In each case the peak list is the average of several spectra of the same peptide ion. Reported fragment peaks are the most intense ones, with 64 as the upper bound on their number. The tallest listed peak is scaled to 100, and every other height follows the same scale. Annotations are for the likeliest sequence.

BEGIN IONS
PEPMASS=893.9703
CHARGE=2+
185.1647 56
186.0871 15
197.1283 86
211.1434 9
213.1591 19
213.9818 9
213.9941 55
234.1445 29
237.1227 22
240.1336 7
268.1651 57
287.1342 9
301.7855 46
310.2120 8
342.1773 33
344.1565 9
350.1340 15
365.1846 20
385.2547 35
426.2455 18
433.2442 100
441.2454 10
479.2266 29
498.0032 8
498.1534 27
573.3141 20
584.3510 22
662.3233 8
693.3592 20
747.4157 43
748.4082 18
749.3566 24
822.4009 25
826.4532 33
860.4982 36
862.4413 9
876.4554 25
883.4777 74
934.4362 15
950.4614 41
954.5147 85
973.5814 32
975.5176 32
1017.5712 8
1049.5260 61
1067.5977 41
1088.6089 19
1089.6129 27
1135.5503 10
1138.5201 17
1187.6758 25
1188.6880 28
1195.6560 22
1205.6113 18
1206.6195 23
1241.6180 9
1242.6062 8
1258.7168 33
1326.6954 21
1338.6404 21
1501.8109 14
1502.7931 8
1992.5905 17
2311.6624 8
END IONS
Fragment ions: 433.2442: y4 | 342.1773: b3 | 237.1227: y2 | 441.2454: b4 | 1241.6180: b12 | 1242.6062: b12 isotope
First choice: NVQVTQTVNDAALPVAF
Posterior probability: 90%
Other candidates: none in contention
Modifications: none
Matched intensity: 10%
Protein match: Translocation and assembly module subunit TamB (tamB, P39321)
Protein positions: 779-795
Species: Escherichia coli
Order taken from the database: N1-Q3, T5-A12, P14-V15, A16-F17

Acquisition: Species of origin: Escherichia coli. Fragmented using HCD.